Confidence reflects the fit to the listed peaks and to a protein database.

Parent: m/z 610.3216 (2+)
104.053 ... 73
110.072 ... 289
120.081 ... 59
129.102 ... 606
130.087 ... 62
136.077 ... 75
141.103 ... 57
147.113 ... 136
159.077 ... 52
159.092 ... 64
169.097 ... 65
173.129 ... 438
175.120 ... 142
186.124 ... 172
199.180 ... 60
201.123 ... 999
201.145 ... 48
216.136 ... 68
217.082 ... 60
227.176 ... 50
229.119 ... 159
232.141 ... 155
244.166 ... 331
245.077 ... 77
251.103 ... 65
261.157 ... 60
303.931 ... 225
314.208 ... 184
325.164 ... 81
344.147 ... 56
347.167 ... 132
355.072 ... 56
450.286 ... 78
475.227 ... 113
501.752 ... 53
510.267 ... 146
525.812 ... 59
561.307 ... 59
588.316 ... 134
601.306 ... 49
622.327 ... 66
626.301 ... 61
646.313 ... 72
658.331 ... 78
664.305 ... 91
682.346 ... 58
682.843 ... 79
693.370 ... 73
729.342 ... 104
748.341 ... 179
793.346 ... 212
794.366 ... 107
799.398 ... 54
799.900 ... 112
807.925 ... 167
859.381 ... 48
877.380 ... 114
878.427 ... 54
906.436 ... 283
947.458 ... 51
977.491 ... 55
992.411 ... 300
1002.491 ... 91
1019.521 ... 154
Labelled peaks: y1-18 (129.10), y1-17 (130.09), y1 (147.11), a2 (173.13), b2 (201.12), y2 (261.16), b3 (314.21), y8-17(2+) (501.75), y8(2+) (510.27), y5 (664.31), y6 (793.35), y7 (906.44), y8-17 (1002.49), y8 (1019.52)
Likeliest peptide: SLLLEC(cam)DKNK (confidence 99%)
Molecular formula: C51H90N14O18S
Monoisotopic mass: 1218.6278 Da
Precursor error: +0.7 ppm
Backbone bonds with an ion: 6 of 9
Organism: Mus musculus
Measured neutral mass: 1218.629 Da
Residues the ladder does not order: S1-L2, C6-K8

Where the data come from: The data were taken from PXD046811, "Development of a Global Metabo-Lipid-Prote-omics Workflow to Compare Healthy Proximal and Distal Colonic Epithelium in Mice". The biological material was derived from Mus musculus. Recorded for this sample: genotype: wild type; health: healthy. Digestion protease: trypsin. Recorded with HCD fragmentation (instrument: Q Exactive HF-X).